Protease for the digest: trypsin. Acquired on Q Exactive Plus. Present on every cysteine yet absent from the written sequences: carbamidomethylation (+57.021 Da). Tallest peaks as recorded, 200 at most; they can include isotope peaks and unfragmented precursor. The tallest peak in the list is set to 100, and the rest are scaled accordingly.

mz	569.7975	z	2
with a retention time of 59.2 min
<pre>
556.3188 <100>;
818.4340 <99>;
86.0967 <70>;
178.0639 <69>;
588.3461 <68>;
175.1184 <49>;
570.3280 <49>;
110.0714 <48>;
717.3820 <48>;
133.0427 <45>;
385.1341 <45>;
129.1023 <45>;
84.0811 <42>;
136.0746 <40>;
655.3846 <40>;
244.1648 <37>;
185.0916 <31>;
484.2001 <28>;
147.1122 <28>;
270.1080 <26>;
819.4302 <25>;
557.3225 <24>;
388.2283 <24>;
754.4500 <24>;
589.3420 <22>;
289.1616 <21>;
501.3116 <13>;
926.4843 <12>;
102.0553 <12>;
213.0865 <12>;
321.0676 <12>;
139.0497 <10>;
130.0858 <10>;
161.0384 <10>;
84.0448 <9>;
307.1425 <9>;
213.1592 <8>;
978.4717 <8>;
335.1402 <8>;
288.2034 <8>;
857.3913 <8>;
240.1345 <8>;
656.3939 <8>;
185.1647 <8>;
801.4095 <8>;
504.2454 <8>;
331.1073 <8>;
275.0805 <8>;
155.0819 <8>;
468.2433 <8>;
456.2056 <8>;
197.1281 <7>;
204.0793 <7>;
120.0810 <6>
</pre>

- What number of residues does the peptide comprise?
  The peptide is 11 residues long.

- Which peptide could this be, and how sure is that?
  DPGDVVPVGQR, secure

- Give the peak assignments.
  84.0448 Imm-Q-NH3 | 175.1184 y1 | 185.0916 a2 | 213.0865 b2 | 270.1080 b3 | 385.1341 b4 | 456.2056 a5 | 468.2433 int. PGDVV | 484.2001 b5 | 556.3188 y5 | 557.3225 y5 isotope | 655.3846 y6 | 656.3939 y6 isotope | 754.4500 y7

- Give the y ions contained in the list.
  y1, y5, y6 and y7.